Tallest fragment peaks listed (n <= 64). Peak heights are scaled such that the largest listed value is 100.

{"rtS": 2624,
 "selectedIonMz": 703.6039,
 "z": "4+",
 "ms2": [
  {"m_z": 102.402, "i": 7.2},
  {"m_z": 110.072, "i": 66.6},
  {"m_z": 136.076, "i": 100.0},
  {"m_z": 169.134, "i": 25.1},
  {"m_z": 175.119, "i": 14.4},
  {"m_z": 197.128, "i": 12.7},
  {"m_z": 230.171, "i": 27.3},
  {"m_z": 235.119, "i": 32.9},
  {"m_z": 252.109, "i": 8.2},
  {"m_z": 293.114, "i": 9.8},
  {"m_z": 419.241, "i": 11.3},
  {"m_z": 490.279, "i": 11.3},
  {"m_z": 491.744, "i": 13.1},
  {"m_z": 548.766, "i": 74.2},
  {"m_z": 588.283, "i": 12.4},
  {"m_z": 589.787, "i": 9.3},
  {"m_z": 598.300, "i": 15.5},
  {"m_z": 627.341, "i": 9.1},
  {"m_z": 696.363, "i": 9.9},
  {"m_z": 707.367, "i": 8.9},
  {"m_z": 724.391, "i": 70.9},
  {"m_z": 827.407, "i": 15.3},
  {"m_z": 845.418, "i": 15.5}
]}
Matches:
1. (+229.16)-DAGDGVTHNVPVYEGYALPHAIMR (good)
Elemental formula: C122[13C]4H192N33[15N]O37S; Intensity explained: 99%; Termini: one end was not made by the enzyme
Assigned peaks:
* 175.12 = y1
* 419.24 = y3
* 490.28 = y4
* 627.34 = y5
* 724.39 = y6
* 588.28 = b4
* 845.42 = b7
* 491.74 = b8^2
* 548.77 = b9^2
* 598.30 = b10^2
* 696.36 = b12^2
* 707.37 = y6-NH3
* 827.41 = b7-H2O
* 589.79 = b10-NH3^2
* 169.13 = int. VP-CO
* 197.13 = int. VP
* 235.12 = int. PH
* 252.11 = int. HN
* 293.11 = int. YE
* 110.07 = Imm-H
* 136.08 = Imm-Y
* 230.17 = intact tag

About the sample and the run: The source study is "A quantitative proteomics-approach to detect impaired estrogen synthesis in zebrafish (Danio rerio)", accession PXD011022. The biological source of the sample is Danio rerio. Sample conditions: material: testis; time: 21 days exposure. Protein cleavage by trypsin. The instrument was Q Exactive.